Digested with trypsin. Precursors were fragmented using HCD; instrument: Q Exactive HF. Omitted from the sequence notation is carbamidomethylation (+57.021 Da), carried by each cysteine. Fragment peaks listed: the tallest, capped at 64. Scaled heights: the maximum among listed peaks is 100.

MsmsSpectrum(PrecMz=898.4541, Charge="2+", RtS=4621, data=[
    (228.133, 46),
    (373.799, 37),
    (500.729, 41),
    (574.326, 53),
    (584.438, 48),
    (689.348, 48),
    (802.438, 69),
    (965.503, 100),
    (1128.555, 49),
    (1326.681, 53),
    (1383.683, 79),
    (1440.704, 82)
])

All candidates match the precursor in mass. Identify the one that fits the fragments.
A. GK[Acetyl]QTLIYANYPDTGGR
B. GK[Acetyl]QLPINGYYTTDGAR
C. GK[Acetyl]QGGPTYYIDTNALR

Answer: C (GK[Acetyl]QGGPTYYIDTNALR). Count the b and y ions that match: 2 for A, 2 for B and 9 for C.

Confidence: 0.98
Labelled peaks: 228.133 [b2] | 574.326 [y5] | 689.348 [y6] | 802.438 [y7] | 965.503 [y8] | 1128.555 [y9] | 1326.681 [y11] | 1383.683 [y12] | 1440.704 [y13]